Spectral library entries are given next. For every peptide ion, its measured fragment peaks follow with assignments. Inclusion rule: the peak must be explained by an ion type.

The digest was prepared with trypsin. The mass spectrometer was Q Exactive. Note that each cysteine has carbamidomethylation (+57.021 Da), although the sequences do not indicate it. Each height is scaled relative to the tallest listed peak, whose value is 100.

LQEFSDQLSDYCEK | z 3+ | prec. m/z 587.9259
120.081 48 imm F
129.102 21 y1-H2O
130.086 9 y1-NH3
133.043 11 imm C(cam)
136.076 27 imm Y
147.113 25 y1
173.129 23 int(LS-CO)
201.123 22 int(LS)
203.066 13 int(SD)
225.123 15 b2-NH3
242.150 51 b2
244.093 8 int(DQ)
258.109 8 int(QE)
258.145 14 y2-H2O
276.155 15 y2
290.081 13 int(CE)
331.125 8 int(SDQ)
366.130 9 int(SDY)
371.193 36 b3
436.186 41 y3
479.176 7 int(EFSD)
518.260 15 b4
599.251 50 y4
702.311 9 b6-H2O
714.278 33 y5
720.321 11 b6
801.309 100 y6
914.394 19 y7
Estimated confidence: near certain, 99%

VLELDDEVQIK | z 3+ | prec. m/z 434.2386
129.102 28 y1-H2O
130.086 44 y1-NH3
147.113 60 y1
185.165 100 a2
213.160 97 b2
215.139 34 int(LE-CO)
217.082 12 int(DE-CO)
225.124 23 int(LE-H2O)
228.135 52 int(VQ)
229.118 12 int(LD)
231.061 12 int(DD)
243.134 38 int(LE)
245.077 24 int(DE)
260.197 62 y2
340.151 15 int(ELD-H2O)
342.202 56 b3
344.145 26 int(LDD)
358.161 13 int(ELD)
370.245 44 y3-H2O
371.229 69 y3-NH3
388.255 39 y3
455.288 11 b4
487.323 81 y4
598.358 18 y5-H2O
616.368 19 y5
731.393 12 y6
846.424 14 y7
Estimated confidence: near certain, 99%

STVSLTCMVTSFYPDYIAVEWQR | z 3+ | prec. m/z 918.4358
120.081 54 imm F
136.076 79 imm Y
159.092 8 imm W
175.119 15 y1
185.092 9 int(PD-CO)
189.087 11 b2
213.087 48 int(PD)
270.145 19 b3-H2O
357.177 12 b4-H2O
375.185 7 b4
376.150 35 int(YPD)
393.125 7 int(TCM)
489.258 28 y3
492.195 10 int(TCMV)
618.300 28 y4
717.367 45 y5
788.406 75 y6
901.486 41 y7
1064.555 51 y8
1179.576 26 y9
1276.633 100 y10
1439.692 12 y11
Estimated confidence: near certain, 99%

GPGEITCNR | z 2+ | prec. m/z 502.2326
127.087 73 a2
155.081 54 b2
175.119 29 y1
187.071 7 int(GE)
212.103 37 b3
262.085 5 int(TC)
272.135 10 y2-NH3
284.124 21 int(PGE)
289.161 6 y2
313.151 15 a4
341.146 16 b4
432.167 7 y3-NH3
449.192 13 y3
473.724 14 y8 2+
550.240 85 y4
663.324 97 y5
792.366 25 y6
831.376 9 y7-H2O
849.388 100 y7
Estimated confidence: near certain, 99%